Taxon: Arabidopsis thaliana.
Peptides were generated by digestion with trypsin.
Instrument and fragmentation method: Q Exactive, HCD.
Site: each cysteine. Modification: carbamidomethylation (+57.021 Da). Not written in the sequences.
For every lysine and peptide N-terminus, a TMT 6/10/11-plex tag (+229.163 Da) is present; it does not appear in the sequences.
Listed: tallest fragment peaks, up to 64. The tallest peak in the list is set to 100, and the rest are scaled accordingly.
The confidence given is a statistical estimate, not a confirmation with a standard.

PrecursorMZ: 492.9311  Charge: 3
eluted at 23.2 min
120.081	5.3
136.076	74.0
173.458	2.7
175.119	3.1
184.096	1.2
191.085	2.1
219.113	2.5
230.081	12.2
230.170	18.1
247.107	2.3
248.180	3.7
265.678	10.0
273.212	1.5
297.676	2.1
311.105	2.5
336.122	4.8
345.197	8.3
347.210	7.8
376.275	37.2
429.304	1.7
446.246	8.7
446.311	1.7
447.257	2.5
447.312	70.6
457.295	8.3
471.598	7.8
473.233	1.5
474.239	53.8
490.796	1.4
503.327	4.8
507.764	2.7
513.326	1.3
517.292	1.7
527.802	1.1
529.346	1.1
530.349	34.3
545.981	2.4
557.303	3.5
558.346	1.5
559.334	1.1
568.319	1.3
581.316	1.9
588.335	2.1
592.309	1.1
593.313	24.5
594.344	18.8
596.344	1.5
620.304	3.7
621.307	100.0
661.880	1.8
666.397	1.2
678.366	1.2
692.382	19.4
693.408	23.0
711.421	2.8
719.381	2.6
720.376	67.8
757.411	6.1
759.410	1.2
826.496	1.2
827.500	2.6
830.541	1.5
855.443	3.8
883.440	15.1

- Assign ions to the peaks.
  y1 376.275 | y2 447.312 | y3 594.344 | y3++ 297.676 | y4 757.411 | b1 345.197 | b2 474.239 | b3 621.307 | b4 720.376 | b5 883.440 | y2-H2O 429.304 | y3-CH4SO 530.349 | y3-CH4SO++ 265.678 | y4-CH4SO 693.408 | a2 446.246 | a3 593.313 | a4 692.382 | a5 855.443 | prec-CH4SO+++ 471.598 | YM[Oxidation] internal 311.105 | immonium F 120.081 | immonium Y 136.076 | whole tag 230.170

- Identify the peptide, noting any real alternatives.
  DEFVYM[Oxidation]AK (99%)